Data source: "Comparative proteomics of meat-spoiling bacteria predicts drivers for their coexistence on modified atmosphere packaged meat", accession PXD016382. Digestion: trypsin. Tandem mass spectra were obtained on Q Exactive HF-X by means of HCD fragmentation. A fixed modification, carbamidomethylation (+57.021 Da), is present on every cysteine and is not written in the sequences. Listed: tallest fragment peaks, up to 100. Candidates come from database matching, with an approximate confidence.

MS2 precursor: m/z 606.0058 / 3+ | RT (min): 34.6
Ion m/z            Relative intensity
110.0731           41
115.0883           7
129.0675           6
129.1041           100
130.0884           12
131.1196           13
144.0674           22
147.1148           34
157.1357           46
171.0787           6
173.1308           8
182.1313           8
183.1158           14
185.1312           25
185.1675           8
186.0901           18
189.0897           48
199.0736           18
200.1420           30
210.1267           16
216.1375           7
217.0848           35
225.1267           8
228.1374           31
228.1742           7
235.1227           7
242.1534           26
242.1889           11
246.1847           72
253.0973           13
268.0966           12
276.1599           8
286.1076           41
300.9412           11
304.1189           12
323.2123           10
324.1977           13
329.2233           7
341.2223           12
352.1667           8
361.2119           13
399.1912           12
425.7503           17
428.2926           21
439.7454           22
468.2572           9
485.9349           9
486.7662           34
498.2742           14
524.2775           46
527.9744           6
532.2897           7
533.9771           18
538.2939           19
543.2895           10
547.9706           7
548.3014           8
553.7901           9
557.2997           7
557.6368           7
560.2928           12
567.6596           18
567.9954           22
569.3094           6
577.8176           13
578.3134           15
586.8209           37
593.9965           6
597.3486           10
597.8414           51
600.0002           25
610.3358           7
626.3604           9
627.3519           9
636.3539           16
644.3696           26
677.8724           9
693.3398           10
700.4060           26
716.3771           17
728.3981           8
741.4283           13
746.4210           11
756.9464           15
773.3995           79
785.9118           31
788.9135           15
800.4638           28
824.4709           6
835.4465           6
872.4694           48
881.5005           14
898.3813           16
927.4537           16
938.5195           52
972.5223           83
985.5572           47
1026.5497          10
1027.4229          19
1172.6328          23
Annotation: y1 +K at 147.1148 | y2 +V at 246.1847 | y3 +D at 361.2119 | y4 +H at 498.2742 | y5 +V at 597.3486 | y8 +GGI at 824.4709 | y9 +G at 881.5005 | y10 +G at 938.5195 | y11++ +H at 538.2939 | y12 +P at 1172.6328 | y12++ at 586.8209 | y13++ +V at 636.3539 | y14++ +K at 700.4060 | y15++ +L at 756.9464 | y16++ +S at 800.4638 | y16+++ at 533.9771 | y17+++ +T at 567.6596 | b2 +DT at 217.0848 | b3 +S at 304.1189 | b6 +LKV at 644.3696 | b7 +P at 741.4283 | b8++ +H at 439.7454 | b9++ +G at 468.2572 | b12++ +GGG at 553.7901 | b13++ +I at 610.3358 | b15++ +VH at 728.3981 | b16++ +D at 785.9118 | b17++ +V at 835.4465 | y1-H2O at 129.1041 | y1-NH3 at 130.0884 | y2-H2O at 228.1742 | y12-H2O++ at 577.8176 | y13-H2O++ at 627.3519 | b2-H2O at 199.0736 | b3-H2O at 286.1076 | b4-H2O at 399.1912 | b6-H2O at 626.3604 | a2 at 189.0897 | parent-H2O+++ at 600.0002 | internal SLK at 329.2233 | internal VHD at 352.1667 | internal SLKV at 428.2926 | Imm-H at 110.0731 | y17+++ M+1 at 567.9954
Peptide matches:
  DTSLKVPHGGGGIVHDVK: 99%
Mods: none | Chemical formula: C79H130N24O25 | Calculated monoisotopic mass: 1814.9639 Da | Precursor mass error: +17.4 ppm | Intensity explained: 49% | Protein match: DNA-directed RNA polymerase subunit beta (rpoB, A0AAW8RC42) | Order not fixed by the main ion series: none
Probable second peptide in the scan: QVIVGGVNSPSR/2 at m/z 606.85, with b2 at 228.1374 | b3 at 341.2223 | y7 at 716.3771 | y8 at 773.3995 | y9 at 872.4694 | y10 at 985.5572